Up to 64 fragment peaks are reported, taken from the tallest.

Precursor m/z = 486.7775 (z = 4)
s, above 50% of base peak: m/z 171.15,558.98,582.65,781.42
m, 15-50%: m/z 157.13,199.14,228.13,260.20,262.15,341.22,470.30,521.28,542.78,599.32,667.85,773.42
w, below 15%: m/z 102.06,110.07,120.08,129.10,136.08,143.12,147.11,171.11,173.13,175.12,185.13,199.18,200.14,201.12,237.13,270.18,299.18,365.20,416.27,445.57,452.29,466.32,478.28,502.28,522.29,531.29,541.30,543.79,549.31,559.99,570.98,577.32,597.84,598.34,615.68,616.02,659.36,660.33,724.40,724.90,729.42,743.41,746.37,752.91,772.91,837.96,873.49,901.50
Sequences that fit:
- VVALGGLHIIGTERHESR 0.99
Calculated mass: 1943.0701 Da
Intensity explained: 72%
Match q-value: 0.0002
Neutral mass: 1943.081 Da
Order not shown by the fragments: I10-E16
Annotated peaks:
- 102.06: Imm-E
- 110.07: Imm-H
- 143.12: int. VA-CO
- 157.13: int. AL-CO
- 171.11: int. VA
- 171.15: a2
- 175.12: y1
- 185.13: int. AL
- 199.14: b2
- 228.13: int. LGG
- 262.15: y2
- 270.18: b3
- 341.22: int. VALG
- 445.57: y11(3+)
- 502.28: y13(3+)
- 521.28: y14(3+)
- 542.78: y9(2+)
- 558.98: y15(3+)
- 582.65: y16(3+)
- 599.32: y10(2+)
- 615.68: y17(3+)
- 616.02: y17(3+)+i
- 667.85: y11(2+)
- 724.40: y12(2+)
- 724.90: y12(2+)+i
- 752.91: y13(2+)
- 781.42: y14(2+)
- 837.96: y15(2+)
- 873.49: y16(2+)

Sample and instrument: The specimen is from Desulfofundulus sp. TPOSR. Experimental condition: strain: TPOSR (DSM 110707); genome: GCF_011393055.1; material: cells; treatment: lactate (20 mM) as electron donor; time: mid-exponential phase. Digestion protease: trypsin. Fragment spectra were generated by HCD and measured on Orbitrap Exploris 480.